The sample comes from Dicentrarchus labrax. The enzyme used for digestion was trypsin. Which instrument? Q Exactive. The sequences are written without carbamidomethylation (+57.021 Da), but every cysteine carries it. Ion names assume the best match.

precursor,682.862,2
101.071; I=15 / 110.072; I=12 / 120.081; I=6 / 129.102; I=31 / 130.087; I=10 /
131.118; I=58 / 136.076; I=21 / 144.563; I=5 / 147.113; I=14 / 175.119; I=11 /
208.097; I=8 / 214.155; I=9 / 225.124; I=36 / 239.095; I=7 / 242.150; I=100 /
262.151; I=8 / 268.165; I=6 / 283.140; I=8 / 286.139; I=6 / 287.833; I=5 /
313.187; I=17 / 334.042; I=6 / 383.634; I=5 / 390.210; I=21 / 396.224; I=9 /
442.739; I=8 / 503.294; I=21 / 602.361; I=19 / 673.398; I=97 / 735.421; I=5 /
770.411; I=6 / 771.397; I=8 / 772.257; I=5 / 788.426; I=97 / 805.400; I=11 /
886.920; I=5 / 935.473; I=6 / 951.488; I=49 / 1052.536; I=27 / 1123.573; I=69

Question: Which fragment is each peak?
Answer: 175.119 (y1+ +R), 262.151 (y2+ +S), 390.210 (y3+ +Q), 503.294 (y4+ +I), 602.361 (y5+ +V), 673.398 (y6+ +A), 788.426 (y7+ +N(deam)), 951.488 (y8+ +Y), 1052.536 (y9+ +T), 1123.573 (y10+ +A), 242.150 (b2+ +LQ), 313.187 (b3+ +A), 770.411 (y7-H2O+), 771.397 (y7-NH3+), 225.124 (b2-NH3+), 396.224 (b4-H2O+), 214.155 (a2+), 286.139 (N(deam)AV internal), 101.071 (Q immonium), 136.076 (Y immonium)

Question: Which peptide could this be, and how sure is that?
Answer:
* LQATYN(deam)AVIQSR, 0.99

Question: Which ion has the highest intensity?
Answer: The ion b2+ gives the peak at m/z 242.150; it corresponds to the first 2 residues (LQ), charge 1+.

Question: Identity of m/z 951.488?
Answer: m/z 951.488 is assigned as y8+, that is, the last 8 residues (YNAVIQSR), charge 1+.

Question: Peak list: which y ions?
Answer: y1, y2, y3, y4, y5, y6, y7, y8, y9 and y10.

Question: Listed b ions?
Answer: b2 and b3.